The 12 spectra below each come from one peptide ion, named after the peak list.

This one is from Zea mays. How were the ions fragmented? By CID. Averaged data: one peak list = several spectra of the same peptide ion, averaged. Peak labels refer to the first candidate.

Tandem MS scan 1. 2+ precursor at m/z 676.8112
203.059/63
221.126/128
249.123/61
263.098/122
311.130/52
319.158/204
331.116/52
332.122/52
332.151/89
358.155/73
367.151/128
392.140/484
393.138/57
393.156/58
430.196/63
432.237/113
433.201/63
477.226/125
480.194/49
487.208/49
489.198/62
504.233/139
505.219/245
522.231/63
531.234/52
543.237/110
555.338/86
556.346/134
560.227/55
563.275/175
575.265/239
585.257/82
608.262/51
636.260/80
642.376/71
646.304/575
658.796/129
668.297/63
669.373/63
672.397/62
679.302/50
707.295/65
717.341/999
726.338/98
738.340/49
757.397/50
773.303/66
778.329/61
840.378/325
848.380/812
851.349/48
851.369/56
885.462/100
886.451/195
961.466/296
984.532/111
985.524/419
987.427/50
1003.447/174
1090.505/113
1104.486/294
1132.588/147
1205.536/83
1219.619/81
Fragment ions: 433.201: y3; 504.233: y4; 575.265: y5; 646.304: y6; 717.341: y7; 848.380: y8; 961.466: y9; 1090.505: y10; 1205.536: y11; 263.098: b2; 392.140: b3; 505.219: b4; 636.260: b5; 707.295: b6; 778.329: b7; 487.208: b4-H2O; 477.226: a4; 608.262: a5; 679.302: a6; 668.297: parent-NH3++; 358.155: N[Deamidated]EL internal; 489.198: N[Deamidated]ELM internal; 393.138: b3 isotope
Top hit: FN[Deamidated]ELMAAAAEER
Estimated confidence: 0.99
Other contenders: none
Mods: deamidation on N2; Bond coverage: 9 of 11

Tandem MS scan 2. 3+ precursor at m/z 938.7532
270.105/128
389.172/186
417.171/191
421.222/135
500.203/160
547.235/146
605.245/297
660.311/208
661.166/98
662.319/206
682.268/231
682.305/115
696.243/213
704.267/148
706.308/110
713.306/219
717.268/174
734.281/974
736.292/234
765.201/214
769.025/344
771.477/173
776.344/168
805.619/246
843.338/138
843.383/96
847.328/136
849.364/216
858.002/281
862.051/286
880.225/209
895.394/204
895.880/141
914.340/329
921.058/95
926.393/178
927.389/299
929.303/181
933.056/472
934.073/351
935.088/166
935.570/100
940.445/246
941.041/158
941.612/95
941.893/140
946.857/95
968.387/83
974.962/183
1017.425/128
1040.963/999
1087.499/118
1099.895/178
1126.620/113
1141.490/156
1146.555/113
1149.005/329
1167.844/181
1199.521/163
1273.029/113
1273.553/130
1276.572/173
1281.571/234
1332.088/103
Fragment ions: 421.222: y3; 682.305: y6; 926.393: y8; 1040.963: y19++; 1149.005: y21++; 1199.521: y22++; 1273.029: y23++; 270.105: b3; 417.171: b4; 605.245: b6; 734.281: b7; 1017.425: b10; 500.203: b5-H2O; 389.172: a4; 933.056: parent-NH3+++
Top hit: GPDFTSEPSVESSIQNNVEDSSSHHK
Estimated confidence: 0.90
Other contenders: none
Mods: none; Bond coverage: 9 of 25

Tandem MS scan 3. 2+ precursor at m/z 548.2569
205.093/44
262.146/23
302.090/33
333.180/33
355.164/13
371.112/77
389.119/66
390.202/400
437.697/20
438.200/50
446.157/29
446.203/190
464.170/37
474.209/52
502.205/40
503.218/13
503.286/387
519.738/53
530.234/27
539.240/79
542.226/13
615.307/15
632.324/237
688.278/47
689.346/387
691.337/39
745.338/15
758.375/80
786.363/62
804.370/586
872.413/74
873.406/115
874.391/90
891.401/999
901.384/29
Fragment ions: 262.146: y2; 333.180: y3; 390.202: y4; 503.286: y5; 632.324: y6; 689.346: y7; 804.370: y8; 891.401: y9; 446.203: y9++; 519.738: y10++; 205.093: b2; 464.170: b5; 786.363: y8-H2O; 446.157: b5-H2O; 688.278: b7-H2O; 539.240: parent-H2O++; 302.090: N[Deamidated]GE internal; 389.119: SN[Deamidated]GE internal
Top hit: GFSN[Deamidated]GELGASR
Estimated confidence: 0.99
Other contenders: none
Mods: deamidation on N4; Bond coverage: 9 of 10

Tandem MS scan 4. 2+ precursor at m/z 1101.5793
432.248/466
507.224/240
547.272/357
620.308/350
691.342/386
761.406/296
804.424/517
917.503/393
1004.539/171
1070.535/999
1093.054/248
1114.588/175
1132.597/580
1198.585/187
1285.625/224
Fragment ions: 432.248: y4; 547.272: y5; 761.406: y7; 1070.535: y10; 1198.585: y11; 1285.625: y12; 507.224: b6; 620.308: b7; 691.342: b8; 804.424: b9; 917.503: b10; 1004.539: b11; 1132.597: b12; 1114.588: b12-H2O; 1093.054: parent-NH3++
Top hit: GGGPTHLAILSQPPDTIN[Deamidated]GSIR
Estimated confidence: 0.90
Other contenders: none
Mods: deamidation on N18; Bond coverage: 10 of 21; Protein match: Phosphoenolpyruvate carboxylase 1 (PEP1, P04711); Protein's organism: Zea mays

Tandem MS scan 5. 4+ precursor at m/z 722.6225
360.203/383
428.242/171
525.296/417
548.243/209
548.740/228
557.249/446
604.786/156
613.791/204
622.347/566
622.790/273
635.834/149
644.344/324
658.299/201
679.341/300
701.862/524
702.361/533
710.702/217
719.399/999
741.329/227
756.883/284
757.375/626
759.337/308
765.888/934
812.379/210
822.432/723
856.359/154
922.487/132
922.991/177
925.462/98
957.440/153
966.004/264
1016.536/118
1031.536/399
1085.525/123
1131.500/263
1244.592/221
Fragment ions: 428.242: y4; 525.296: y5; 622.347: y6; 719.399: y7; 360.203: y7++; 1031.536: y10; 644.344: y12++; 701.862: y13++; 765.888: y14++; 822.432: y15++; 922.487: y17++; 966.004: y18++; 1016.536: y19++; 658.299: b6; 759.337: b7; 957.440: b9; 1131.500: b11; 1244.592: b12; 622.790: b12++; 679.341: b13++; 635.834: y12-NH3++; 756.883: y14-H2O++; 757.375: y14-NH3++; 741.329: b7-H2O; 557.249: b11-H2O++; 613.791: b12-H2O++; 702.361: y13++ isotope; 922.991: y17++ isotope
Top hit: EKPSTDTPTSSLLQN[Deamidated]QKPSQPPPPPSK
Estimated confidence: 0.85
Other contenders: EKPSTDTPTSSLLQNQ[Deamidated]KPSQPPPPPSK (0.10)
Mods: deamidation on N15; Bond coverage: 15 of 26

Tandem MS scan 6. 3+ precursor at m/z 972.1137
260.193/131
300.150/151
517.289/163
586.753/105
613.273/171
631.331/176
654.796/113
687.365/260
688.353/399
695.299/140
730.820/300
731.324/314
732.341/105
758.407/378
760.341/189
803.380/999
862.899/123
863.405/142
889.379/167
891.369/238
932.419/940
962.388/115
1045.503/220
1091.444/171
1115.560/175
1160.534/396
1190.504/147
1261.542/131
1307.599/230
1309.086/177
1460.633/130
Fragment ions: 260.193: y2; 517.289: y4; 631.331: y5; 688.353: y6; 803.380: y7; 932.419: y8; 1045.503: y9; 1160.534: y10; 1307.599: y11; 862.899: y15++; 300.150: b3; 613.273: b6; 760.341: b7; 889.379: b8; 1091.444: b10; 1190.504: b11; 1261.542: b12; 1460.633: b14; 732.341: a7; 863.405: y15++ isotope
Top hit: GLEPSEFEDSVAQAFFDLEN[Deamidated]GNQELK
Estimated confidence: 0.99
Other contenders: none
Mods: deamidation on N20; Bond coverage: 17 of 25

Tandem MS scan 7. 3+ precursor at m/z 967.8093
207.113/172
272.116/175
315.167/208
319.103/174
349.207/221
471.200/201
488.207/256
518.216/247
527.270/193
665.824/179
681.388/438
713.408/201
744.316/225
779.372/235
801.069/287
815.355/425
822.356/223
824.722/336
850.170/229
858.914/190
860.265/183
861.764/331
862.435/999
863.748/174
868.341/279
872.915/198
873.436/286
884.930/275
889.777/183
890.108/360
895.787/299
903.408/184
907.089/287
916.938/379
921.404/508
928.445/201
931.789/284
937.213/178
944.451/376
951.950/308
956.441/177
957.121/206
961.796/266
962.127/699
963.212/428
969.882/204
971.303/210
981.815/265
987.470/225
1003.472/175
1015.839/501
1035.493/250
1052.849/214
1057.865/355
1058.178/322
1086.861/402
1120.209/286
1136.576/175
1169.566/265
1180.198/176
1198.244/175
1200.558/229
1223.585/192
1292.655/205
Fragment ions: 349.207: y3; 713.408: y7; 873.436: y8; 858.914: y16++; 951.950: y17++; 987.470: y18++; 861.764: y24+++; 319.103: b3; 744.316: b7; 815.355: b8; 928.445: b9; 1035.493: y19-NH3++; 956.441: b18-H2O++; 961.796: parent-H2O+++; 962.127: parent-NH3+++
Top hit: GC[Carbamidomethyl]TPSQLALAWVHHQGADVC[Carbamidomethyl]PIPGTTK
Estimated confidence: 0.90
Other contenders: none
Mods: carbamidomethylation on C2 and carbamidomethylation on C20; Bond coverage: 9 of 26

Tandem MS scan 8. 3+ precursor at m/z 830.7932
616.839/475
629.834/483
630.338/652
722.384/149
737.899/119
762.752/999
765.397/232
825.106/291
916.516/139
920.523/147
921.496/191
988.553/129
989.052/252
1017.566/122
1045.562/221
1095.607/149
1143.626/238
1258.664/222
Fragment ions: 916.516: y8; 1017.566: y9; 1258.664: y12; 629.834: y12++; 988.553: y18++; 1045.562: y19++; 1143.626: y21++; 762.752: y21+++; 765.397: b7; 921.496: b8; 616.839: b11++; 825.106: parent-NH3+++; 630.338: y12++ isotope; 989.052: y18++ isotope
Top hit: GFPVNHLRPTIPGSTSPLSIMIR
Estimated confidence: 0.90
Other contenders: none
Mods: none; Bond coverage: 8 of 22

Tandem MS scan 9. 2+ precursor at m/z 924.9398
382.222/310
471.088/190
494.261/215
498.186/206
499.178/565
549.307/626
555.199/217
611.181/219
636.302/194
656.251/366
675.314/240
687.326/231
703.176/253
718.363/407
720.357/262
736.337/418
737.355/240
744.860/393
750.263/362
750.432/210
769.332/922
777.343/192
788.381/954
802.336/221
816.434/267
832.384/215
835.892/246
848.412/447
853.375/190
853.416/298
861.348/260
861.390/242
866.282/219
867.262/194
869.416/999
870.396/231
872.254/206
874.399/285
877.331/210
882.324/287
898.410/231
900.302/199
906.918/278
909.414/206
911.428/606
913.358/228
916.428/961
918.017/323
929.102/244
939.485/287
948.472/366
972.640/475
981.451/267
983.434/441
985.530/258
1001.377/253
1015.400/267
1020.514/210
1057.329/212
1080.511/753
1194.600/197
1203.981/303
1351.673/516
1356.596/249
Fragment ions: 494.261: y4; 736.337: y7; 981.451: y10; 1080.511: y11; 1351.673: y14; 744.860: y15++; 788.381: y16++; 498.186: b5; 555.199: b6; 656.251: b7; 769.332: b8; 916.428: parent-NH3++
Top hit: GSESHGTLVASSGNAPSYK
Estimated confidence: 0.99
Other contenders: none
Mods: none; Bond coverage: 9 of 18

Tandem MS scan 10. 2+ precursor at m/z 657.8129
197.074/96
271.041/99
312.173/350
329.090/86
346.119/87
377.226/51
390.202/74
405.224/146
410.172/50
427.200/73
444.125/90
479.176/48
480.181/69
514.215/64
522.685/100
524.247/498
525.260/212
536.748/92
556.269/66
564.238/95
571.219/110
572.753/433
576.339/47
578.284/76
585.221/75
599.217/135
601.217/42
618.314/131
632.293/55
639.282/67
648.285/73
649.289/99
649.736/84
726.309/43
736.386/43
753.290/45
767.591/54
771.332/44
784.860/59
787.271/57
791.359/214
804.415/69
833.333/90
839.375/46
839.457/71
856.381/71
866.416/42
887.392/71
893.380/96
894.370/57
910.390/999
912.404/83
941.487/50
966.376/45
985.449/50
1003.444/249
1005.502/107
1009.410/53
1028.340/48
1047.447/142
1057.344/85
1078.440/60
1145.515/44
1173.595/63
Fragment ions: 312.173: y2; 427.200: y3; 524.247: y4; 639.282: y5; 726.309: y6; 910.390: y8; 1047.447: y9; 572.753: y10++; 405.224: b4; 791.359: b8; 1003.444: b10; 410.172: y3-NH3; 564.238: y10-NH3++; 377.226: a4; 649.289: parent-NH3++; 599.217: PSSDPD internal; 525.260: y4 isotope
Top hit: GLPHPSSDPDHR
Estimated confidence: 0.99
Other contenders: none
Mods: none; Bond coverage: 8 of 11

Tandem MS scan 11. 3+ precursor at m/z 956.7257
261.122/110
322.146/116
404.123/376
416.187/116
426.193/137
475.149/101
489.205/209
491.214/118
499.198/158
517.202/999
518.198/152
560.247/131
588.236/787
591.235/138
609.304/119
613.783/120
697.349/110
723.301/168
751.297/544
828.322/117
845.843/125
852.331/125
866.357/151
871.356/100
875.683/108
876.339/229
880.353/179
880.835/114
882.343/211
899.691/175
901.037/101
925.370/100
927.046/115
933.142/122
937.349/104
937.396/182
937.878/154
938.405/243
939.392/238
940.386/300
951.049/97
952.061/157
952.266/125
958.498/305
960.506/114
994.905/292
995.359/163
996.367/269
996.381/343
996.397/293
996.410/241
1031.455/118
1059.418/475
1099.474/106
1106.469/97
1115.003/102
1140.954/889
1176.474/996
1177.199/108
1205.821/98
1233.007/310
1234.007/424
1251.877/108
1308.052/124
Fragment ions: 322.146: y2; 828.322: y6; 937.396: y17++; 994.905: y18++; 1059.418: y19++; 1140.954: y20++; 1176.474: y21++; 1233.007: y22++; 875.683: y23+++; 404.123: b4; 517.202: b5; 588.236: b6; 751.297: b7; 880.353: b8; 995.359: b9; 939.392: b19++; 499.198: b5-H2O; 489.205: a5; 560.247: a6; 723.301: a7; 951.049: parent-NH3+++; 416.187: AC[Carbamidomethyl]LA internal; 518.198: b5 isotope
Top hit: GDAC[Carbamidomethyl]LAYEDPSAAHSAGGFYNNYDM[Oxidation]R
Estimated confidence: 0.90
Other contenders: none
Mods: carbamidomethylation on C4 and oxidation on M25; Bond coverage: 10 of 25

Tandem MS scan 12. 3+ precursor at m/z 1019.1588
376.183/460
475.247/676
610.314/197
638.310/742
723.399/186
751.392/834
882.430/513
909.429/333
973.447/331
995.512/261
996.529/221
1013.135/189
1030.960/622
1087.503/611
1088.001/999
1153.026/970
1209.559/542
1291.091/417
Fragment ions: 973.447: y16++; 1030.960: y17++; 1087.503: y18++; 1153.026: y19++; 1209.559: y20++; 1291.091: y21++; 376.183: b3; 475.247: b4; 638.310: b5; 751.392: b6; 882.430: b7; 995.512: b8; 610.314: a5; 723.399: a6; 1013.135: parent-H2O+++; 996.529: b8 isotope; 1088.001: y18++ isotope
Top hit: FDLVYIMIDEPDENTDYHIAHHIVR
Estimated confidence: 0.90
Other contenders: none
Mods: none; Bond coverage: 7 of 24